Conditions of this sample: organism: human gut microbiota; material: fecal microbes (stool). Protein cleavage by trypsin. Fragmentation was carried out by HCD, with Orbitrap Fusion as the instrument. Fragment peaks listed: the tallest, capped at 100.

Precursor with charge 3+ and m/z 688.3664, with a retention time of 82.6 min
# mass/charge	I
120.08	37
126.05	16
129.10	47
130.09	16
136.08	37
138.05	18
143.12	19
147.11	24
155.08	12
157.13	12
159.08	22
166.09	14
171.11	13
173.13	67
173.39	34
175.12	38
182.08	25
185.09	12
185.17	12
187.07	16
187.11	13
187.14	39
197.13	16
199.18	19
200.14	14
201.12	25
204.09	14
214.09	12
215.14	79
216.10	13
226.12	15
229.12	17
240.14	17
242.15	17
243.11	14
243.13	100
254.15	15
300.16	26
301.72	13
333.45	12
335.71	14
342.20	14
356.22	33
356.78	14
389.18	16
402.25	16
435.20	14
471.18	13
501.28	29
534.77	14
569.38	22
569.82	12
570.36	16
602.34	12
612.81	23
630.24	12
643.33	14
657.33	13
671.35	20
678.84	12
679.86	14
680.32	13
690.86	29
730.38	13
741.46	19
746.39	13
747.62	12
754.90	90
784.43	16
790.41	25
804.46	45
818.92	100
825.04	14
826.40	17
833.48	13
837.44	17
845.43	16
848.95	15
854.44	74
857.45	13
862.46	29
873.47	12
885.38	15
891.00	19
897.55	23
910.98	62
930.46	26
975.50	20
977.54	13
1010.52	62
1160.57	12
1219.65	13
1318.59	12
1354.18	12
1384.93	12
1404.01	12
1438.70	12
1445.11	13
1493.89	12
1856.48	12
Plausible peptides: {"LELAGAGAGGQKPELGPDVQR": "almost certain"}
Modified residues: none; Chemical formula: C88H147N27O30; Calculated monoisotopic mass: 2062.0807 Da; Error: -1.6 ppm; Intensity explained: 38%; Backbone bonds with an ion: 13 of 20; Precursor neutral mass: 2062.077 Da
Fragment annotation: 175.12 is y1 | 215.14 is a2 | 242.15 is internal LAG | 243.11 is internal GGQ | 243.13 is b2 | 300.16 is internal ELG | 356.22 is b3 | 402.25 is y3 | 569.82 is y10²⁺ | 671.35 is y6 | 690.86 is y13²⁺ | 746.39 is y15-NH3²⁺ | 754.90 is y15²⁺ | 784.43 is y7 | 790.41 is y16²⁺ | 818.92 is y17²⁺ | 845.43 is y18-H2O²⁺ | 854.44 is y18²⁺ | 910.98 is y19²⁺ | 975.50 is y20²⁺ | 1010.52 is y9